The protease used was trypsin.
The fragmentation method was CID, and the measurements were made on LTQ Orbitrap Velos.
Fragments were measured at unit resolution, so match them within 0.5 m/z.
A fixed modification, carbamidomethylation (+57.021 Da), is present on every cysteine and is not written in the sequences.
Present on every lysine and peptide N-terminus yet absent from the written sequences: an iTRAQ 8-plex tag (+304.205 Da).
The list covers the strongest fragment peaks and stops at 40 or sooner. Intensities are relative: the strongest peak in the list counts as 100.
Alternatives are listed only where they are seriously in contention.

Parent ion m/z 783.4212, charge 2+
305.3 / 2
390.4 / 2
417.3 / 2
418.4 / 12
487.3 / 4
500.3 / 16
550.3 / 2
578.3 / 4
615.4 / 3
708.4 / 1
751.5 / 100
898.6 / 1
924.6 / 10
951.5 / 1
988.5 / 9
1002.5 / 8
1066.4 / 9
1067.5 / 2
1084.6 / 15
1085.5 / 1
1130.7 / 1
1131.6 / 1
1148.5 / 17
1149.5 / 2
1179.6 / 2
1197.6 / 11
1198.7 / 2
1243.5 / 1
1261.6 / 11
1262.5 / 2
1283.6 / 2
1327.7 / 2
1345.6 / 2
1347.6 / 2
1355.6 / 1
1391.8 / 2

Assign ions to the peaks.
500.3,y4
615.4,y5
988.5,y8
1148.5,y9
418.4,b1
578.3,b2
951.5,b5
1066.4,b6
1179.6,b7
1391.8,b9
390.4,a1
1067.5,b6 iso1
1149.5,y9 iso1

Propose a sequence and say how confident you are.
{"ICPM(+15.99)EDILVR": "99%"}

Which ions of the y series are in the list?
y4, y5, y8 and y9.